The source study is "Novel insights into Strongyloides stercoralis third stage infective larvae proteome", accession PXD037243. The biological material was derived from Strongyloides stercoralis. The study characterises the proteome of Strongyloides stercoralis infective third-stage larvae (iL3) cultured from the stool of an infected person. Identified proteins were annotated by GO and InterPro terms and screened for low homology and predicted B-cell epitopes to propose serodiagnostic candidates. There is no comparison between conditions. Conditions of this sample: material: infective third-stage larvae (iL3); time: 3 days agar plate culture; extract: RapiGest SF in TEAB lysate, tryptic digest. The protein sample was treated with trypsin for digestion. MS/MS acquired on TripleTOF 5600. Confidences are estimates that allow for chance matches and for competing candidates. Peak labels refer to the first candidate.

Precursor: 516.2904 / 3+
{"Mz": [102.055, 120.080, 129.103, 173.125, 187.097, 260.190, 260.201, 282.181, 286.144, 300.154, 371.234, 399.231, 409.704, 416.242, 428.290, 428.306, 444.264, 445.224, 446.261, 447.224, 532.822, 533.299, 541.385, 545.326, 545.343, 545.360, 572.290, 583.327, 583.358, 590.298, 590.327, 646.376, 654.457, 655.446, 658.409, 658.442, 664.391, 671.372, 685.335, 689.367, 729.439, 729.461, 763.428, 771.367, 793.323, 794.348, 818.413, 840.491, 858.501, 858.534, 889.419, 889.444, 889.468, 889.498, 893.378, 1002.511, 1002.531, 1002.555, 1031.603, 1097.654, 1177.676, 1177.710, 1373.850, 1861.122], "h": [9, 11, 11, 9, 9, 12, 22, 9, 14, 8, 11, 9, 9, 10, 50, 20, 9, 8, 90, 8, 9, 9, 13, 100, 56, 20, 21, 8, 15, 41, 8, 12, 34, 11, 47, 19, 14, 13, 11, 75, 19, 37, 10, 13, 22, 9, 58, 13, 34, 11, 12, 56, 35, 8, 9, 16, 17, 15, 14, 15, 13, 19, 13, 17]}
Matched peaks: 102.055 is E immonium | 129.103 is y_1-18 | 260.201 is y_2 | 300.154 is internal VEA | 371.234 is y_3-18 | 409.704 is b_8^2+ | 445.224 is b_9^2+ | 446.261 is y_4 | 545.326 is y_5 | 572.290 is b_6-18 | 590.298 is b_6 | 658.409 is y_6 | 689.367 is b_7 | 729.461 is y_7 | 818.413 is b_8 | 840.491 is y_8-18 | 858.501 is y_8 | 889.444 is b_9 | 1002.531 is b_10
Putative peptide: KGVMSSVEAIVGELK
Match confidence: confident, 99%
PTMs: none; Molecular formula: C67H119N17O22S; Monoisotopic mass: 1545.8436 Da; Explained intensity: 49%; Bond coverage: 7 of 14; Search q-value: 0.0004; Measured neutral mass: 1545.849 Da; Order taken from the database: K1-S6, G12-E13, L14-K15